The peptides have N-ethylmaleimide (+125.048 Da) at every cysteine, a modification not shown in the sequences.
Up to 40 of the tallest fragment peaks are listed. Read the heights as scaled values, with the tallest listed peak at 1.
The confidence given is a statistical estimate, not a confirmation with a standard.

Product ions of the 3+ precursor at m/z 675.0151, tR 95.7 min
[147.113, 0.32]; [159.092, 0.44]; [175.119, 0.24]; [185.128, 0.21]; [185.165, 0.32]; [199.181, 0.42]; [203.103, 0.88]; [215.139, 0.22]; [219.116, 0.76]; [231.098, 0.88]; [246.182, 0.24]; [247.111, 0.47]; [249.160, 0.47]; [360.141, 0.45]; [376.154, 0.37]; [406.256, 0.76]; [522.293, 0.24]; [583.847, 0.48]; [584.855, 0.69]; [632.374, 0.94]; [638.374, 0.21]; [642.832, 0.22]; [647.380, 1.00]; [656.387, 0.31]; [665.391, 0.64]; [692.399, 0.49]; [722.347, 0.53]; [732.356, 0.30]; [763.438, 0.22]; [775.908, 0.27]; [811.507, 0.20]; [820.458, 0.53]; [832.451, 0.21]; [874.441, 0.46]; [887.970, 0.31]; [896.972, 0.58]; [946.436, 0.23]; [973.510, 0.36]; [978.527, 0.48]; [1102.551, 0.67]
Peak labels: 147.113 [y1] | 203.103 [a2] | 231.098 [b2] | 246.182 [y2] | 360.141 [b3] | 522.293 [y4] | 692.399 [y6] | 763.438 [y7] | 775.908 [y15(2+)] | 820.458 [y8] | 832.451 [y16(2+)] | 887.970 [y17-18(2+)] | 896.972 [y17(2+)] | 946.436 [b8] | 978.527 [y10]
Possible identities:
- TEELTEKDVGTGAGLFEVK [0.99]
Modifications: none | Precursor error: +3.8 ppm | Matched intensity: 35% | Cleavages seen: 11 of 18 | Protein: T-complex protein 1 subunit gamma (CCT3, P48605) | Order taken from the database: T1-E2, T5-D8, G10-T11, G14-L15, F16-E17

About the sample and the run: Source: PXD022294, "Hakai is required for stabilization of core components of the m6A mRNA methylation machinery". Source species: Drosophila melanogaster. Conditions of this sample: strain: S2R+; material: cells; silac mix: Hakai knockdown (heavy) vs lacZ control knockdown (light), forward. Digestion of the proteins employed trypsin. Measured on Q Exactive Plus (HCD).